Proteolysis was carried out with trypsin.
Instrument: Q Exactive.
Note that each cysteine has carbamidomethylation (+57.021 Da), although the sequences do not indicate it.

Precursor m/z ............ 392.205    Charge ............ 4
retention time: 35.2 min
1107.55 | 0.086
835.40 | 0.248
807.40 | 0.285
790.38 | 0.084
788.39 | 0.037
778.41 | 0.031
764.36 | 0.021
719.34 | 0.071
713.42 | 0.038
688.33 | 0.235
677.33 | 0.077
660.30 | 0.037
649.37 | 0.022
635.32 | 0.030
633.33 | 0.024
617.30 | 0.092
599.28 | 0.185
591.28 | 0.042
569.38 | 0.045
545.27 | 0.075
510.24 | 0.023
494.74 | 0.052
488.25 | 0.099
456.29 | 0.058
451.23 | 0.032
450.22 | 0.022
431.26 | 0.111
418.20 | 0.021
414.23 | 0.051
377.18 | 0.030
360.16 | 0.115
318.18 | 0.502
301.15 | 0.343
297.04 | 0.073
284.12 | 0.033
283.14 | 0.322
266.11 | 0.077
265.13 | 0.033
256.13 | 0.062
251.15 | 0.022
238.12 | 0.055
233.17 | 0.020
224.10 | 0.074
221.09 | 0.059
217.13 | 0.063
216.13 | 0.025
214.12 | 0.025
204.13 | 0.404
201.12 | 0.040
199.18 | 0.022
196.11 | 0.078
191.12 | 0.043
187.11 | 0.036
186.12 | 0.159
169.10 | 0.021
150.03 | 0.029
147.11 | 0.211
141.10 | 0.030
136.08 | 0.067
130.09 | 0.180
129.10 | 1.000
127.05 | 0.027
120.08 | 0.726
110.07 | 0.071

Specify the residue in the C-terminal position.
Lysine, written K.

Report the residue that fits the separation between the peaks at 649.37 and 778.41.
The gap comes to 129.04. The residue that fits is glutamate (E), residue mass 129.04.

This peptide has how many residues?
The peptide is 14 residues long.

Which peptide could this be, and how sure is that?
DGKPFDKEAFINGK
Conf.: confident, 99%
Other contenders: -

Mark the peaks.
y1-H2O (129.10), imm F (120.08), y3 (318.18), y2 (204.13), b3 (301.15), b3-H2O (283.14), internal PFDKEA (688.33), y1 (147.11), y1-NH3 (130.09), y2-H2O (186.12), internal PFD (360.16), y4 (431.26), internal KPFD (488.25), internal PFDKE (617.30), b5 (545.27), b9++ (494.74), y4-NH3 (414.23), b6 (660.30), b7 (788.39), y2-NH3 (187.11), b3-NH3 (284.12), y7 (778.41), y4++ (216.13), y11++ (633.33), b8-H2O++ (450.22), y6 (649.37)